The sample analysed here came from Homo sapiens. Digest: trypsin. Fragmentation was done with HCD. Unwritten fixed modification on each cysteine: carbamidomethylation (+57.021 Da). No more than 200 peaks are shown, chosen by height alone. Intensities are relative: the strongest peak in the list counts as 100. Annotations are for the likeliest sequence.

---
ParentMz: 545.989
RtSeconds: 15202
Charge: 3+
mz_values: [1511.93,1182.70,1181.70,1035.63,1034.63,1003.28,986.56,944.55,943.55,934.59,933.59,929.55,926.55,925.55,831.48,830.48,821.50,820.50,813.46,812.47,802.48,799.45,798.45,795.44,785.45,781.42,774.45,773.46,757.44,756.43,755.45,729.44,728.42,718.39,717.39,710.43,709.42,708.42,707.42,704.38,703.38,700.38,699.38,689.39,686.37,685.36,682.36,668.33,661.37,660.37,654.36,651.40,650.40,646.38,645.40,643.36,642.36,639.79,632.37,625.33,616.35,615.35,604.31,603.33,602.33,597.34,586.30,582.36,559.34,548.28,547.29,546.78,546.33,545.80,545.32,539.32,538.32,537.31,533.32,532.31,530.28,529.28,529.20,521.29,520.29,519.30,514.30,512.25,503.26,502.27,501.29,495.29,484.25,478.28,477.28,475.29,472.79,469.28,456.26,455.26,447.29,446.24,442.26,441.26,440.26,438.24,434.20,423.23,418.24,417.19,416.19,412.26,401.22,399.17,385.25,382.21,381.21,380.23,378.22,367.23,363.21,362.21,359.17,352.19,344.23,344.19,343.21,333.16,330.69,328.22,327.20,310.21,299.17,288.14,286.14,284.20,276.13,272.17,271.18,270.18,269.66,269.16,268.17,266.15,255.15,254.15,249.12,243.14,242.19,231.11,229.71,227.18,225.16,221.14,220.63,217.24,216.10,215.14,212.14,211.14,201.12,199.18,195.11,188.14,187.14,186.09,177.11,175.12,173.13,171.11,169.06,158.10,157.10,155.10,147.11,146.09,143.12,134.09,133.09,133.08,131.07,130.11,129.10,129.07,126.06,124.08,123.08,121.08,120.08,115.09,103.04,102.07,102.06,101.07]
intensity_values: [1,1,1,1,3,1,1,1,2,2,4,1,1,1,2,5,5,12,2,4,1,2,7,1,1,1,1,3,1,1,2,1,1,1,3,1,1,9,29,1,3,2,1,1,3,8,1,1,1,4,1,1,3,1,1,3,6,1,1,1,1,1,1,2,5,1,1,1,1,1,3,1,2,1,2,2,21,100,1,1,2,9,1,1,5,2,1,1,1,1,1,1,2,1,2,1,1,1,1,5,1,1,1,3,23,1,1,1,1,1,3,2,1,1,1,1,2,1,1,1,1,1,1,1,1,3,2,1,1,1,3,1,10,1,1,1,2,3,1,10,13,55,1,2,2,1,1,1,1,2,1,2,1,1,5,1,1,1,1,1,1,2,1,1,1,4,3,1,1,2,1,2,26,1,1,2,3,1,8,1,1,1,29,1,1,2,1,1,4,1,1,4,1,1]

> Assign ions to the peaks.
- 101.07: imm. Q
- 120.08: imm. F
- 121.08: imm. F isotope
- 129.10: a1
- 130.11: a1 isotope
- 143.12: int. LG-CO
- 157.10: b1
- 158.10: b1 isotope
- 171.11: int. LG
- 175.12: y1
- 186.09: int. GQ
- 187.14: int. TL-CO
- 195.11: int. PP
- 199.18: int. LI-CO
- 211.14: int. IP
- 215.14: int. TL
- 220.63: y4++
- 221.14: y4++ isotope
- 227.18: int. LI
- 231.11: int. FT-H2O
- 242.19: a2
- 249.12: int. FT
- 255.15: y2-NH3
- 266.15: int. PPA
- 269.16: y5++
- 269.66: y5++ isotope
- 270.18: b2
- 271.18: b2 isotope
- 272.17: y2
- 276.13: int. QF
- 284.20: int. LIG
- 299.17: int. LGQ
- 327.20: b3
- 333.16: int. GQF
- 343.21: y3
- 344.19: int. FTL-H2O
- 362.21: int. FTL
- 385.25: int. TLIG
- 423.23: y4-NH3
- 434.20: int. GQFT
- 438.24: b4-NH3
- 440.26: y4
- 441.26: y4 isotope
- 446.24: int. LGQF
- 455.26: b4
- 456.26: y13+++
- 475.29: int. FTLI
- 520.29: y5-NH3
- 521.29: y5-NH3 isotope
- 537.31: y5
- 538.32: y5 isotope
- 539.32: y5 2nd isotope
- 602.33: b5
- 603.33: b5 isotope
- 646.38: y12-H2O++
- 650.40: y6
- 685.36: b6-H2O
- 686.37: b6-H2O isotope
- 703.38: b6
- 704.38: b6 isotope
- 707.42: y7
- 708.42: y7 isotope
- 709.42: y7 2nd isotope
- 710.43: y7 3rd isotope
- 798.45: b7-H2O
- 799.45: b7-H2O isotope
- 820.50: y8
- 821.50: y8 isotope
- 929.55: b8
- 933.59: y9
- 934.59: y9 isotope
- 986.56: b9
- 1034.63: y10
- 1035.63: y10 isotope
- 1181.70: y11
- 1182.70: y11 isotope

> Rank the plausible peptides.
[Carbamyl]-LLGQFTLIGIPPAPR (0.99)